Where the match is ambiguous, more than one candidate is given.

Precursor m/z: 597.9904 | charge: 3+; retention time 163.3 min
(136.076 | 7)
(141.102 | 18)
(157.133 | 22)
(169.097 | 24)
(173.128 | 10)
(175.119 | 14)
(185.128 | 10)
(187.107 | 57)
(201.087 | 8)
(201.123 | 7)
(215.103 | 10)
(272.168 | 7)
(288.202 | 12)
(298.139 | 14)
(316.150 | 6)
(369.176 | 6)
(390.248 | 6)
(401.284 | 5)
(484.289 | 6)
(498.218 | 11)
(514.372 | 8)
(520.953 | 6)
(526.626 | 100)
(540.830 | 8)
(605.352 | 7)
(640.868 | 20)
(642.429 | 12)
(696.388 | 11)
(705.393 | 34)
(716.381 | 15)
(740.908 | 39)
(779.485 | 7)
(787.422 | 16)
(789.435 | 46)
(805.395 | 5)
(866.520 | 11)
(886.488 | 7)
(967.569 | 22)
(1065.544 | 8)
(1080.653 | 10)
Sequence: DVPAEAEITSHQLLLR
ID confidence: confident, 99%
Calculated monoisotopic mass: 1790.9527 Da | Share of listed intensity explained: 81% | Bonds covered: 14 of 15 | Precursor neutral mass: 1790.949 Da
Ion assignments: 141.102 internal-PA-CO; 169.097 internal-PA; 175.119 y1; 187.107 a2; 201.087 internal-AE; 215.103 b2; 288.202 y2; 298.139 internal-PAE; 369.176 internal-PAEA; 390.248 y6^2+; 401.284 y3; 484.289 y8^2+; 498.218 internal-PAEAE; 514.372 y4; 526.626 y14^3+; 540.830 y9^2+; 605.352 y10^2+; 640.868 y11^2+; 642.429 y5; 696.388 y12-H2O^2+; 705.393 y12^2+; 740.908 y13^2+; 779.485 y6; 789.435 y14^2+; 866.520 y7; 967.569 y8; 1080.653 y9

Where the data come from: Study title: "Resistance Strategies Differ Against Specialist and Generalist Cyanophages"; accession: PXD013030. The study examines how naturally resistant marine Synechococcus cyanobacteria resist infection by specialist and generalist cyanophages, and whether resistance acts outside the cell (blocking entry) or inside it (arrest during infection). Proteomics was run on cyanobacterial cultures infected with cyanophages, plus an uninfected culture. Sample conditions: organism: Synechococcus; treatment: uninfected. The digest was prepared with trypsin. Run on Q Exactive, fragmented with HCD.